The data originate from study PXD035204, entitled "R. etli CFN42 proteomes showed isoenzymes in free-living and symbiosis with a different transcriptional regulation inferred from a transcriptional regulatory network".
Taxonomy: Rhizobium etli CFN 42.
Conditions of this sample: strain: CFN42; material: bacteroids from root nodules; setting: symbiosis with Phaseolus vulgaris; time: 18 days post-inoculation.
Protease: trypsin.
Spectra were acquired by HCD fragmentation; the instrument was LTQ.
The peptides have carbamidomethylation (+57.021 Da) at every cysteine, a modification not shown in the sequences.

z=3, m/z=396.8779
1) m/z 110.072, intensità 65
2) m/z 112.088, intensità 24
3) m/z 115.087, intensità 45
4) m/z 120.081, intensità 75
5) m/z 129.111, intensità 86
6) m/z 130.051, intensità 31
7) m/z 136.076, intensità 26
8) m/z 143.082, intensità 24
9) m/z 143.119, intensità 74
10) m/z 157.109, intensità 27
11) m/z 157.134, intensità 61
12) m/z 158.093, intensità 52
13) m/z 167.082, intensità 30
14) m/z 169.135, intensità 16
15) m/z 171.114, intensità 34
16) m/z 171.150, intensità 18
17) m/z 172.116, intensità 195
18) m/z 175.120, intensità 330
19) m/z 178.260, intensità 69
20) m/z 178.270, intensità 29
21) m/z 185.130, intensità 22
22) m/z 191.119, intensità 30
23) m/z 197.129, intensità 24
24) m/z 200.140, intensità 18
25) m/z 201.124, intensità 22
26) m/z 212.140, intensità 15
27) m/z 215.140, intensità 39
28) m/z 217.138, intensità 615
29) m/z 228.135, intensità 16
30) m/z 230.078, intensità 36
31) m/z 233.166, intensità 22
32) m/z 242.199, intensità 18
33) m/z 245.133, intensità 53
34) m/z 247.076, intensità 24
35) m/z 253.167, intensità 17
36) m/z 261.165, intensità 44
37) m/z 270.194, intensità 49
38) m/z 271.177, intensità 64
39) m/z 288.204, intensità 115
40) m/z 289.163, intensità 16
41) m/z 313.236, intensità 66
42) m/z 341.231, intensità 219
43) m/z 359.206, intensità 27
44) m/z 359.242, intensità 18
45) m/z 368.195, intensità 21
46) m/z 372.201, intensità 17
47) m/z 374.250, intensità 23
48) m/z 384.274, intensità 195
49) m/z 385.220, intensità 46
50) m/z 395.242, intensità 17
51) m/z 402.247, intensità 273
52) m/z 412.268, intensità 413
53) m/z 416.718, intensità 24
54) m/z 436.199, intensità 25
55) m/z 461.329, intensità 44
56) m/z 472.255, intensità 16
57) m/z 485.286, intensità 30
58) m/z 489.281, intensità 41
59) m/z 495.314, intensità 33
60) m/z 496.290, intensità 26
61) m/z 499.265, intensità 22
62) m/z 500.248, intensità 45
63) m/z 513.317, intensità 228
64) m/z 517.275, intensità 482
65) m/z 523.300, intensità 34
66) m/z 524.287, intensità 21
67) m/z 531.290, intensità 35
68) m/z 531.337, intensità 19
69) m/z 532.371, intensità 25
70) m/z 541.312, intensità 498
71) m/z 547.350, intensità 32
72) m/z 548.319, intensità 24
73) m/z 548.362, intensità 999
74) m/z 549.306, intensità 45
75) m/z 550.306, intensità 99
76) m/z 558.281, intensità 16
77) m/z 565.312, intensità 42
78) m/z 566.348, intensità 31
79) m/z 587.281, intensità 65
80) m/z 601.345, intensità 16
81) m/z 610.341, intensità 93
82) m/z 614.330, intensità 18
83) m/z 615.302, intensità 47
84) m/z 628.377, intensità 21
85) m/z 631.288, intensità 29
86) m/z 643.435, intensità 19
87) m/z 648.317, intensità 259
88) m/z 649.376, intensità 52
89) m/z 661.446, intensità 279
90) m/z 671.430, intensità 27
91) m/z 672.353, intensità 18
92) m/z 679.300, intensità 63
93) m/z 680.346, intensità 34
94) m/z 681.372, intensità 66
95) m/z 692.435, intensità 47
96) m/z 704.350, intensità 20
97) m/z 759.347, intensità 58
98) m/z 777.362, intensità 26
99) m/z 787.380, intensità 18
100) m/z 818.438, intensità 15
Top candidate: RLAAEMDNLR
Reliability: 99%
Monoisotopic mass: 1187.6081 Da; Intensity explained: 45%; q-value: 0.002; Source protein: Protein GrpE (grpE, Q2KD99); Protein positions: 57-66; Measured neutral mass: 1187.612 Da; Termini: one end was not made by the enzyme; Order not fixed by the main ion series: R1-L2
Peak identities:
m/z 541.312: b5
m/z 517.275: y4
m/z 412.268: b4
m/z 175.120: y1
m/z 402.247: y3
m/z 648.317: y5
m/z 513.317: a5
m/z 341.231: b3
m/z 384.274: a4
m/z 288.204: y2
m/z 313.236: a3
m/z 271.177: y2-17
m/z 759.347: y6-18
m/z 158.093: y1-17
m/z 270.194: b2
m/z 385.220: y3-17
m/z 500.248: y4-17
m/z 523.300: b5-18
m/z 631.288: y5-17
m/z 157.109: y1-18
m/z 777.362: y6
m/z 112.088: Imm-R-17
m/z 499.265: y4-18
m/z 524.287: b5-17
m/z 787.380: b7
m/z 672.353: b6
m/z 242.199: a2
m/z 395.242: b4-17
m/z 253.167: b2-17